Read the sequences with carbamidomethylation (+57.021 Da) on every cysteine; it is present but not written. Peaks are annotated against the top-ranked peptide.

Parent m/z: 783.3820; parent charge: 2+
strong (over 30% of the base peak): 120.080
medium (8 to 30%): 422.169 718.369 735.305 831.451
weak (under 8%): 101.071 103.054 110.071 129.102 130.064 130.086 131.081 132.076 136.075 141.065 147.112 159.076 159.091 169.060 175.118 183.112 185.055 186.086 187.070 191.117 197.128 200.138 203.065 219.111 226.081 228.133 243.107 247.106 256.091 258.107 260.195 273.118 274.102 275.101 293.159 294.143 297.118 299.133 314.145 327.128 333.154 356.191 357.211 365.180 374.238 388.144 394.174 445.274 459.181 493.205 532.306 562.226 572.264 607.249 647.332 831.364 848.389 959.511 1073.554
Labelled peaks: 147.11 [y1 +K]; 260.20 [y2 +I]; 374.24 [y3 +N]; 445.27 [y4 +A]; 532.31 [y5 +S]; 647.33 [y6 +D]; 718.37 [y7 +A]; 831.45 [y8 +I]; 959.51 [y9 +Q]; 1073.55 [y10 +N]; 275.10 [b2 +[-17.0265]-QY]; 422.17 [b3 +F]; 493.21 [b4 +A]; 607.25 [b5 +N]; 735.31 [b6 +Q]; 848.39 [b7 +I]; 129.10 [y1-H2O]; 130.09 [y1-NH3]; 357.21 [y3-NH3]; 831.36 [b7-NH3]; 247.11 [a2]; 394.17 [a3]; 131.08 [int. SA-CO]; 141.07 [int. SA-H2O]; 159.08 [int. SA]; 185.06 [int. DS-H2O]; 186.09 [int. AN]; 187.07 [int. AD]; 191.12 [int. FA-CO]; 200.14 [int. NI-CO]; 203.07 [int. DS]; 219.11 [int. FA]; 228.13 [int. NI]; 243.11 [int. NQ]; 256.09 [int. ADS-H2O]; 273.12 [int. SAN]; 274.10 [int. ADS]; 314.15 [int. ANQ]; 333.15 [int. FAN]; 356.19 [int. NQI]; 388.14 [int. DSAN]; 101.07 [Q immonium]; 120.08 [F immonium]; 136.08 [Y immonium]
Proposed sequence: [-17.0265]-QYFANQIADSANIK - confident
Chemical formula: C70H104N18O23
Monoisotopic mass: 1564.7522 Da
Mass error: -1.7 ppm
Intensity explained: 87%
Bond coverage: 12 of 13
Measured neutral mass: 1564.749 Da
Stretches of unproven order: Q1-Y2

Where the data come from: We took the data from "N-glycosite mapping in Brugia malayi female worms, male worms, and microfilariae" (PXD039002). The sample comes from Brugia malayi. Conditions of this sample: material: microfilariae; time: microfilariae; treatment: PNGase F deglycosylation in 18O water; extract: total tryptic peptides (no enrichment). The digestion used trypsin. Acquisition: HCD on Q Exactive.